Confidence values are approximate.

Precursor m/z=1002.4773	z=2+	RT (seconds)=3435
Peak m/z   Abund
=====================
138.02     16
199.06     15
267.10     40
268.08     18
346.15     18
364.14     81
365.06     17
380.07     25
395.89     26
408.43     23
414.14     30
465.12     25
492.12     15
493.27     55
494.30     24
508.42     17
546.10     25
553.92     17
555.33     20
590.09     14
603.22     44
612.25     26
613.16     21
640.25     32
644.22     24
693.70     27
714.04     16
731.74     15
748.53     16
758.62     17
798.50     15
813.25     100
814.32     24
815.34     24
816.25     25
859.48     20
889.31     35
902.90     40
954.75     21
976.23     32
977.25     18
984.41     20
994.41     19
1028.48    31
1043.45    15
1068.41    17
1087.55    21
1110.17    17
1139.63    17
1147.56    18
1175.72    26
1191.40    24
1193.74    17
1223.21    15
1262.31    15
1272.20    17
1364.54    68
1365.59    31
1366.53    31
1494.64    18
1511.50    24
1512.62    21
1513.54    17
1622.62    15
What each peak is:
- 199.06: a2
- 346.15: b3-H2O
- 364.14: b3
- 365.06: b3 isotope
- 465.12: a4
- 493.27: b4
- 494.30: b4 isotope
- 546.10: y5
- 603.22: y6
- 612.25: a5
- 640.25: b5
- 798.50: b13++
- 813.25: y8
- 814.32: y8 isotope
- 889.31: y15++
- 976.23: y9
- 977.25: y9 isotope
- 1028.48: b8
- 1191.40: b9
- 1364.54: y12
- 1365.59: y12 isotope
- 1494.64: y13-NH3
- 1511.50: y13
- 1512.62: y13 isotope
- 1622.62: y14-H2O
Top hit: IIHEFPQYYPIGHSSSE
Probability correct: 99%
PTMs: none
Mass error: -1.2 ppm
Explained intensity: 50%
Stretches of unproven order: P6-Y8, P10-I11, S14-E17

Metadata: Taxonomy: Xenopus laevis. Sample conditions: material: egg extract; extract: biotinylated H3.3 N-terminal tail peptide pull-down, streptavidin beads. Peptides were generated by digestion with trypsin. The peptide ions were fragmented by HCD; the mass spectrometer was Orbitrap Fusion. Fragment masses are of low resolution, good to about 0.5 m/z.